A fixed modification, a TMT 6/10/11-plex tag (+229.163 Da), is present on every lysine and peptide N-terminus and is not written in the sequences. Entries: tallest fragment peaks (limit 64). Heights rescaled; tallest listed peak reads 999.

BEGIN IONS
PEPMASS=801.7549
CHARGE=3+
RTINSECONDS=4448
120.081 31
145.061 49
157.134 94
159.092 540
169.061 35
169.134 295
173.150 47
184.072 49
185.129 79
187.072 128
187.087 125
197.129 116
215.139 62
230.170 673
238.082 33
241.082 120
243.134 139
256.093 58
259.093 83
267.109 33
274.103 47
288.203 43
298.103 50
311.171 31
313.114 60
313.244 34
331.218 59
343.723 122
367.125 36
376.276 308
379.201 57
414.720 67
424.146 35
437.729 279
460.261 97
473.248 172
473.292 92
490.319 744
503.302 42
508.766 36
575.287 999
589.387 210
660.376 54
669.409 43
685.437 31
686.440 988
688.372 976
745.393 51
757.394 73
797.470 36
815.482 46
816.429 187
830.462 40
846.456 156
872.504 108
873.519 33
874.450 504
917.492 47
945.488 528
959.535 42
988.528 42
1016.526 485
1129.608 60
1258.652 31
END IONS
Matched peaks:
* 575.287 = b3
* 686.440 = y4
* 688.372 = b4
* 490.319 = y2
* 230.170 = intact tag
* 159.092 = imm W
* 945.488 = b6
* 874.450 = b5
* 1016.526 = b7
* 376.276 = y1
* 169.134 = int(PV-CO)
* 589.387 = y3
* 846.456 = a5
* 243.134 = int(LE)
* 187.072 = int(EG)
* 343.723 = y4++
* 241.082 = int(EE-H2O)
* 197.129 = int(PV)
* 872.504 = y6
* 460.261 = b2
* 157.134 = int(AL-CO)
* 473.292 = y2-NH3
* 259.093 = int(EE)
* 185.129 = int(AL)
* 215.139 = int(LE-CO)
* 1129.608 = b8
* 331.218 = b1
* 256.093 = int(EGS-H2O)
* 660.376 = a4
* 145.061 = int(GS)
* 274.103 = int(EGS)
* 917.492 = a6
* 815.482 = y5
* 669.409 = y4-NH3
* 959.535 = y7
* 988.528 = a7
* 797.470 = y5-H2O
* 169.061 = int(EG-H2O)
* 1258.652 = b9
* 311.171 = int(PVN)
Best candidate: TEDLWAALEEGSGEPVNK
P(correct): 0.99
Also possible: none found
Error: +2.4 ppm | Explained intensity: 85% | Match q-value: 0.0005 | Neutral mass: 2402.243 Da | Order taken from the database: E10-G11

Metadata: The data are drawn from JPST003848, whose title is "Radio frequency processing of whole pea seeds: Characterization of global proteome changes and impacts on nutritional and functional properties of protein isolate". Organism: Lathyrus oleraceus subsp. oleraceus. Sample details: material: seed protein isolate. For digestion, trypsin was used. Peptides were fragmented with HCD and the spectra were recorded on Q Exactive.